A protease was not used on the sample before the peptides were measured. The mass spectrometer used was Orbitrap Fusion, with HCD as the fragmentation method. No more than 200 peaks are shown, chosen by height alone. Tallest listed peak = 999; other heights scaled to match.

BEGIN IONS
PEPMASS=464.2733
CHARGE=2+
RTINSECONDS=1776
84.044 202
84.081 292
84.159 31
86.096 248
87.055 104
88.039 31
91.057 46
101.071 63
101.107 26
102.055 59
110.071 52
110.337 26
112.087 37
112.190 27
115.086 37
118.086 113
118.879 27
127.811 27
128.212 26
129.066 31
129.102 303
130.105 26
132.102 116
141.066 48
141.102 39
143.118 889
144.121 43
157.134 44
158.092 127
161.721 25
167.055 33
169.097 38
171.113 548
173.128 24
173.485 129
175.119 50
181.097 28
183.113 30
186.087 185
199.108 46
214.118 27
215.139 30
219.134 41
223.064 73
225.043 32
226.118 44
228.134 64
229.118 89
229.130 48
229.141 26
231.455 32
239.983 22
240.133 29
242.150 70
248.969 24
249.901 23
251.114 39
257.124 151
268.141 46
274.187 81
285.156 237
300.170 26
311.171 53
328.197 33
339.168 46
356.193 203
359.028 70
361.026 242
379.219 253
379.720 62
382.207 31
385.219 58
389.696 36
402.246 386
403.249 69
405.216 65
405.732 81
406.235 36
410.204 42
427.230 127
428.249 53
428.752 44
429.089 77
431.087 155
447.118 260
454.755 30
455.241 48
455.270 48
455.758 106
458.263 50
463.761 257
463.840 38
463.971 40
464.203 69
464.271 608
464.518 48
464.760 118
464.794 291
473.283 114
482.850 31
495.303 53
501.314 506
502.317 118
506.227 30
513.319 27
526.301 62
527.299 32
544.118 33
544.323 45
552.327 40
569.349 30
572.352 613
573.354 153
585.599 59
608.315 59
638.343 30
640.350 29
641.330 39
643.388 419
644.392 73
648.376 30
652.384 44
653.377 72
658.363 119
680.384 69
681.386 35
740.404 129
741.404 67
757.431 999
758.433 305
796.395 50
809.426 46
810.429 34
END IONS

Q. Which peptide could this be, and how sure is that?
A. AVNAAVQRV
How sure: 99%

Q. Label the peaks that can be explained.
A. 118.086: y1 +V; 274.187: y2 +R; 402.246: y3 +Q; 501.314: y4 +V; 572.352: y5 +A; 643.388: y6 +A; 757.431: y7 +N; 379.219: y7²⁺; 171.113: b2 +AV; 285.156: b3 +N; 356.193: b4 +A; 427.230: b5 +A; 526.301: b6 +V; 405.732: b8²⁺ +QR; 385.219: y3-NH3; 740.404: y7-NH3; 339.168: b4-NH3; 410.204: b5-NH3; 143.118: a2; 328.197: a4; 455.270: prec-H2O²⁺; 455.758: prec-NH3²⁺; 464.271: prec²⁺; 158.092: int NA-CO; 186.087: int NA; 214.118: int VN; 228.134: int VQ; 242.150: int AAV; 257.124: int NAA; 84.044: Q-NH3 immonium; 87.055: N immonium; 101.071: Q immonium; 112.087: R-NH3 immonium; 144.121: a2 isotope; 379.720: y7²⁺ isotope; 403.249: y3 isotope; 406.235: b8²⁺ isotope; 502.317: y4 isotope; 527.299: b6 isotope; 573.354: y5 isotope; 644.392: y6 isotope; 741.404: y7-NH3 isotope; 758.433: y7 isotope